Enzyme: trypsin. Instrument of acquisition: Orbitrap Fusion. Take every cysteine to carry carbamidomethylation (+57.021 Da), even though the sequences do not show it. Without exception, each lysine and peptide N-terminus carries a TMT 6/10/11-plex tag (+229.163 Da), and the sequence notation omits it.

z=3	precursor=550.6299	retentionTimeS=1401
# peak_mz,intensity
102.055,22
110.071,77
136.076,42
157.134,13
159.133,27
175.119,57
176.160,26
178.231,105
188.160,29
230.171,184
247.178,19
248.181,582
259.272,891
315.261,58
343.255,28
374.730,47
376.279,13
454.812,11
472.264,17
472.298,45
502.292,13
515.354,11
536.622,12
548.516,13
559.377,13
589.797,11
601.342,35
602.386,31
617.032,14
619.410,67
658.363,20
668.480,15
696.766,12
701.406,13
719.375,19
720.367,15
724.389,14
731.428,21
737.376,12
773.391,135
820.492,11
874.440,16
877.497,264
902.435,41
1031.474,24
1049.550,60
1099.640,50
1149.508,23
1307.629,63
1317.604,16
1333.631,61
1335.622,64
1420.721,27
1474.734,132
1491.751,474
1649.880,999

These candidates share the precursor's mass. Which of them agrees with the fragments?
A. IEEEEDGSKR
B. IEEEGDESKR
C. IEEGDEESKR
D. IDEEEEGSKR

It's C: IEEGDEESKR. The number of matched b and y ions is 9 for A, 11 for B, 14 for C and 5 for D.

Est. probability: 99%
Ion assignments: 1649.880: precursor, 877.497: y5, 230.171: intact tag, 773.391: b5, 619.410: y3, 1307.629: y9, 1049.550: y7, 315.261: a1, 175.119: y1, 374.730: y4^2+, 472.298: b2, 902.435: b6, 601.342: b3, 602.386: y3-NH3, 343.255: b1, 1031.474: b7, 102.055: imm E, 731.428: y4-NH3, 658.363: b4, 874.440: a6, 515.354: y2-NH3, 589.797: y8^2+